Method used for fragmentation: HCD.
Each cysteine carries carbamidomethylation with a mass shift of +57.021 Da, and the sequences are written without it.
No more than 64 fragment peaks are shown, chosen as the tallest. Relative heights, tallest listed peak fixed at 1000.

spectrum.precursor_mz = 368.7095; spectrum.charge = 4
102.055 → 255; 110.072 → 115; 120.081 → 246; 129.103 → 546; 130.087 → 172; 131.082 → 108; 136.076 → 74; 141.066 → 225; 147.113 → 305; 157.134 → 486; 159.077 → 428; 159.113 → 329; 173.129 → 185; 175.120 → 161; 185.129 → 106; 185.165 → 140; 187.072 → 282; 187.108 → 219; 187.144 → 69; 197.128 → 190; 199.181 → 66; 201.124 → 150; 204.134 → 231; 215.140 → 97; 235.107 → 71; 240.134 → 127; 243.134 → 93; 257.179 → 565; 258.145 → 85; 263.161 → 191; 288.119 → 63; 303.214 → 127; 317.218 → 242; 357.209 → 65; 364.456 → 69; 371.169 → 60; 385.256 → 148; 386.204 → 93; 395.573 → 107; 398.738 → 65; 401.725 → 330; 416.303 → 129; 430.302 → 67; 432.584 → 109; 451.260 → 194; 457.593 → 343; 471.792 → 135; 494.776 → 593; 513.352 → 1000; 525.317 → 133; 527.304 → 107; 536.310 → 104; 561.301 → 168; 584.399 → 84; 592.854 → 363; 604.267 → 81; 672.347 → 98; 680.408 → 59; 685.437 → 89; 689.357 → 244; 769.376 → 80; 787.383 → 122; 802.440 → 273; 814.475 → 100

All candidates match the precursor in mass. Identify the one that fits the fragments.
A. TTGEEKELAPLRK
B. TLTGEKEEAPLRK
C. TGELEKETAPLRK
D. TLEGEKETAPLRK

(C)
b and y ions with a match: 7 for A, 8 for B, 15 for C and 13 for D.

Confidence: 99%
Assignments:
mz,ion
102.055,imm. E
129.103,y1-H2O
130.087,y1-NH3
131.082,a2
141.066,b2-H2O
147.113,y1
159.077,b2
257.179,y4^2+
288.119,b3
303.214,y2
364.456,p-NH3^4+
395.573,y10^3+
398.738,y7-H2O^2+
416.303,y3
457.593,y12^3+
471.792,y8^2+
513.352,y4
527.304,y9-H2O^2+
536.310,y9^2+
592.854,y10^2+
685.437,y6
769.376,b7-H2O
787.383,b7
814.475,y7